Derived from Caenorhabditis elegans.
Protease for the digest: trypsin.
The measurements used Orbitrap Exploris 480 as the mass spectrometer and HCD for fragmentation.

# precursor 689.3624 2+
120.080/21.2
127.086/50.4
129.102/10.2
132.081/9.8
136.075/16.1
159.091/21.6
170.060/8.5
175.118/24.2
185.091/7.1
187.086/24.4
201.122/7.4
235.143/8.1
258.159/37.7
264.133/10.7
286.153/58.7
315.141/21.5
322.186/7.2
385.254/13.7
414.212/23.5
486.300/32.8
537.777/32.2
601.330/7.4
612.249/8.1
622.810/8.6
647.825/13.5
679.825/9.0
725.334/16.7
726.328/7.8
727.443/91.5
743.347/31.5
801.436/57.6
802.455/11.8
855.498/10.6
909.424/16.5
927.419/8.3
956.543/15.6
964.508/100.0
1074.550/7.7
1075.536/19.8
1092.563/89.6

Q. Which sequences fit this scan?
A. VWQYLSDTPLR (high)

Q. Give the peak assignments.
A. {"175.118": "y1", "385.254": "y3", "486.300": "y4", "601.330": "y5", "801.436": "y7", "964.508": "y8", "1092.563": "y9", "286.153": "b2", "414.212": "b3", "1074.550": "y9-H2O", "1075.536": "y9-NH3", "537.777": "y9-H2O 2+", "258.159": "a2", "201.122": "int(LS)", "315.141": "int(WQ)", "136.075": "Y immonium", "159.091": "W immonium"}